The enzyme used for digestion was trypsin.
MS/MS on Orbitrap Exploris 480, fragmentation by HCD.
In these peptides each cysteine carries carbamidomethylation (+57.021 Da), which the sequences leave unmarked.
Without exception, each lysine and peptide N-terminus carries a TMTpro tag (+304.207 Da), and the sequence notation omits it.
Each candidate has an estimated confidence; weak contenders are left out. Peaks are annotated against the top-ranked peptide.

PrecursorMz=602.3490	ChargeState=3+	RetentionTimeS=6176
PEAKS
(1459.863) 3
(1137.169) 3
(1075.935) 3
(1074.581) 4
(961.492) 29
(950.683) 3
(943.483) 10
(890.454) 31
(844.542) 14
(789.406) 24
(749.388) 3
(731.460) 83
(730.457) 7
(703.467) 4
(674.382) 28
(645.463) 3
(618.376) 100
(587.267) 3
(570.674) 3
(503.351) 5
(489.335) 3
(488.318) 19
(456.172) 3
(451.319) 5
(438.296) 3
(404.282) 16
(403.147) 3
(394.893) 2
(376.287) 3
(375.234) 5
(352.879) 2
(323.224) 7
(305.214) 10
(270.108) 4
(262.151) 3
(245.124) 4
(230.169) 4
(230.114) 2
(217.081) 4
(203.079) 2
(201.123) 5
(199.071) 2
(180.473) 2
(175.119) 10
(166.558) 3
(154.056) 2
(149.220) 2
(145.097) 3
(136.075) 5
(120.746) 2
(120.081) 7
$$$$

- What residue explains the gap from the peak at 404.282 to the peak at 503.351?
  The difference is 99.069, which corresponds to valine (V), residue mass 99.068.

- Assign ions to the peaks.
  175.119 = y1 | 262.151 = y2 | 375.234 = y3 | 488.318 = y4 | 674.382 = y6 | 789.406 = y7 | 890.454 = y8 | 961.492 = y9 | 1074.581 = y10 | 404.282 = b1 | 503.351 = b2 | 618.376 = b3 | 731.460 = b4 | 844.542 = b5 | 245.124 = y2-NH3 | 943.483 = y9-H2O | 376.287 = a1 | 703.467 = a4 | 199.071 = TD-H2O internal | 201.123 = IS internal | 217.081 = TD internal | 403.147 = TDAD internal | 305.214 = tag ion

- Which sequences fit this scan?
  VVDLLATDADIISR
Estimated confidence: secure

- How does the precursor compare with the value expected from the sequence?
  By calculation the m/z is 602.3495, which means an error of -0.8 ppm.

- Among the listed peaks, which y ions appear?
  y1, y2, y3, y4, y6, y7, y8, y9 and y10.

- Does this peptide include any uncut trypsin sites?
  Zero.